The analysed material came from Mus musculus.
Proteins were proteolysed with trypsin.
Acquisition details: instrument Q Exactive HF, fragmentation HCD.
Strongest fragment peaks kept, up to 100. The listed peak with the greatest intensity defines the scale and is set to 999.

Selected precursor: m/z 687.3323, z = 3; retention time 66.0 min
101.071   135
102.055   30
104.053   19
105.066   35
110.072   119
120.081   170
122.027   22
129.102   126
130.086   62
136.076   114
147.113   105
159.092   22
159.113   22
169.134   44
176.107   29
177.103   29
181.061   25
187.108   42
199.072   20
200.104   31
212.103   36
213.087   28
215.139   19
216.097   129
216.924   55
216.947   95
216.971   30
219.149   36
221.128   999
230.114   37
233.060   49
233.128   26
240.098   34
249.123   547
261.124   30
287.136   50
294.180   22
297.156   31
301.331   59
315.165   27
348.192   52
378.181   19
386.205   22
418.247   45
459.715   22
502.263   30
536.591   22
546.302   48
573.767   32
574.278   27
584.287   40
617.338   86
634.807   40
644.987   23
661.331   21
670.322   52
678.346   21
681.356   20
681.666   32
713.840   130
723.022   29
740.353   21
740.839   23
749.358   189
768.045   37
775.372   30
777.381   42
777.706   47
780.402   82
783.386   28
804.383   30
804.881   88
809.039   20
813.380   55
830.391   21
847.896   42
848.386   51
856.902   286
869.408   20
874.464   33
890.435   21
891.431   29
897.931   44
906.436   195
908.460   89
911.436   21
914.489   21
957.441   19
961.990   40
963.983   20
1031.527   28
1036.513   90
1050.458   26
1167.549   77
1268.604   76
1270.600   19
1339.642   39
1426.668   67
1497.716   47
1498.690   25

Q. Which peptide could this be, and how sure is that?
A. TFVSQASATMQQYAQRDK
How sure: high
Competing matches: -

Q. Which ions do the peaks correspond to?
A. 101.071 = imm(Q), 104.053 = imm(M), 120.081 = imm(F), 129.102 = y1-H2O, 130.086 = y1-NH3, 136.076 = imm(Y), 147.113 = y1, 159.113 = internal VS-CO, 187.108 = internal VS, 200.104 = internal QA, 212.103 = internal ASA-H2O, 216.097 = internal SQ, 221.128 = a2, 230.114 = internal ASA, 249.123 = b2, 287.136 = internal SQA, 297.156 = internal VSQ-H2O, 315.165 = internal VSQ, 348.192 = b3, 386.205 = internal VSQA, 418.247 = y3, 546.302 = y4, 584.287 = y9 2+, 617.338 = y5, 634.807 = y10 2+, 661.331 = y11-H2O 2+, 670.322 = y11 2+, 681.666 = precursor-NH3 3+, 713.840 = y12 2+, 740.353 = y13-H2O 2+, 740.839 = y13-NH3 2+, 749.358 = y13 2+, 775.372 = b8-NH3, 780.402 = y6, 804.383 = y14-H2O 2+, 804.881 = y14-NH3 2+, 813.380 = y14 2+, 847.896 = y15-H2O 2+, 848.386 = y15-NH3 2+, 856.902 = y15 2+, 890.435 = y7-H2O, 891.431 = y7-NH3, 897.931 = y16-NH3 2+, 906.436 = y16 2+, 908.460 = y7, 957.441 = b17 2+, 1036.513 = y8, 1167.549 = y9, 1268.604 = y10, 1339.642 = y11, 1426.668 = y12, 1497.716 = y13

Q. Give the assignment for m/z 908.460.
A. mz=908.460; ion=y7; description=the last 7 residues (QYAQRDK), charge 1+

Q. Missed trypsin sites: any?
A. 1 found, after R16.

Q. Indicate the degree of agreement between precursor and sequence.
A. We calculate m/z 687.3337, so the error is -2.0 ppm.